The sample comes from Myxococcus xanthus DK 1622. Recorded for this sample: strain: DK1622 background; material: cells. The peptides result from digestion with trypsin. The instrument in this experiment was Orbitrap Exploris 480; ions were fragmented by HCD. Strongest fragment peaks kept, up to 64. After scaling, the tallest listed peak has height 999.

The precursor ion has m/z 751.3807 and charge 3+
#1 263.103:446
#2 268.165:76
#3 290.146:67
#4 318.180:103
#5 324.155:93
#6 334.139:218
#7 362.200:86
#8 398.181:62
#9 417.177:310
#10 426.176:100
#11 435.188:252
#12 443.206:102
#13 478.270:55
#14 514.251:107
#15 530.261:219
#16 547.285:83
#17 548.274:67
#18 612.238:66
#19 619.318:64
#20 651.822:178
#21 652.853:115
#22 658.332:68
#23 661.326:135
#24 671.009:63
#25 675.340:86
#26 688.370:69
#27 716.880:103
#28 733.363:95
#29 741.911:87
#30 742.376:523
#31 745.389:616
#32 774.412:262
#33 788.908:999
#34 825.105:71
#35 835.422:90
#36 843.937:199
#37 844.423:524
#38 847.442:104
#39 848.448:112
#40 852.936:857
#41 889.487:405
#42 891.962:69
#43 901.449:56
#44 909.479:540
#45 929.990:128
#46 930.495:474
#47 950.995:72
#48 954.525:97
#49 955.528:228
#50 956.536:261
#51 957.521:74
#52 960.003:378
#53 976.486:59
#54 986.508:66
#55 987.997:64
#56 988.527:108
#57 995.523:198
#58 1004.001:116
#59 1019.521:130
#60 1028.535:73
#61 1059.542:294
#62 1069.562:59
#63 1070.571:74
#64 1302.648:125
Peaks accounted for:
mz,ion
788.908,y17^2
852.936,y18^2
745.389,y16^2
909.479,y19^2
844.423,y18-NH3^2
742.376,b16-H2O^2
263.103,b2
960.003,y20^2
417.177,b4-H2O
435.188,b4
530.261,b5-H2O
334.139,b3
843.937,y18-H2O^2
995.523,y21^2
652.853,y13^2
848.448,y8
318.180,internal-FLG
716.880,y15^2
362.200,y4
950.995,y20-H2O^2
688.370,y14^2
548.274,b5
986.508,y21-H2O^2
Candidates, best first:
1. DFATLQSGGAGTAARPEFLGTGK (secure)
Monoisotopic mass: 2251.1233 Da
Error: -1.3 ppm
Intensity explained: 59%
Bond coverage: 11 of 22
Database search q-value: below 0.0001
Protein match: DNA 3'-5' helicase II (HNV28_13810, A0A7Y4IIE0)
Protein's organism: Myxococcus xanthus
Residues the ladder does not order: D1-F2, G11-R15, P16-L19, G20-K23